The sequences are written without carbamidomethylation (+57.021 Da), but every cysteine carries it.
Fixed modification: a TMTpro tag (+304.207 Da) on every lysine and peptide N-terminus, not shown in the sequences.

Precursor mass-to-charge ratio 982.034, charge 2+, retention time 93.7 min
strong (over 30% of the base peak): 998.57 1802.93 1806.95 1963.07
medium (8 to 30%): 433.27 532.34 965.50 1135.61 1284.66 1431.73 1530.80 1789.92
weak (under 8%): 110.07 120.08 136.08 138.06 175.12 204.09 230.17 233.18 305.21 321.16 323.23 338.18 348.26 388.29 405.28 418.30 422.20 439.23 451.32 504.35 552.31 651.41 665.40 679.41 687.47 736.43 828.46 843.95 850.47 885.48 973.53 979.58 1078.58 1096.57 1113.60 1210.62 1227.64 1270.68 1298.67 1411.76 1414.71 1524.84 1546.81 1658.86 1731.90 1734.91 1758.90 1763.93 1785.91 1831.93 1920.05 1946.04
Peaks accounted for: 120.08 is imm(F), 136.08 is imm(Y), 175.12 is y1, 305.21 is whole tag, 321.16 is y2-NH3, 338.18 is y2, 405.28 is a1, 422.20 is y3-NH3, 433.27 is b1, 439.23 is y3, 504.35 is a2, 532.34 is b2, 552.31 is y4, 651.41 is a3, 665.40 is y5, 679.41 is b3, 736.43 is b4, 828.46 is y6, 850.47 is b5, 885.48 is y7, 965.50 is b6, 998.57 is y8, 1078.58 is b7, 1096.57 is y9-NH3, 1113.60 is y9, 1135.61 is b8, 1210.62 is y10-NH3, 1227.64 is y10, 1270.68 is a9, 1284.66 is y11, 1298.67 is b9, 1411.76 is b10, 1414.71 is y12-NH3, 1431.73 is y12, 1524.84 is b11, 1530.80 is y13, 1963.07 is prec
Candidates, best first: {"QVFGNDLGYILTYR": "99%"}
PTMs: only the fixed ones
Elemental formula: C85[13C]7H140N20[15N]2O25
Intensity explained: 60%
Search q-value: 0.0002
Protein's organism: Rattus norvegicus
Residues whose order the peaks leave open: none

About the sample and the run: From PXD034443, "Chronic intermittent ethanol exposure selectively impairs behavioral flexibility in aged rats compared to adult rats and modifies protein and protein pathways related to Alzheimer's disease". Source organism: Rattus norvegicus. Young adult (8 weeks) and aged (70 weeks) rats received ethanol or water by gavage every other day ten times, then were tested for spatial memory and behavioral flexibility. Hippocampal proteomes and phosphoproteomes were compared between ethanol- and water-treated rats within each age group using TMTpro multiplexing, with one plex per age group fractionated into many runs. Sample details: material: hippocampus; time: young adult (8 weeks old at start); tmt mix: ethanol gavage and water gavage rats; fraction: 12. The peptides result from digestion with trypsin. The measurements were made on Q Exactive HF.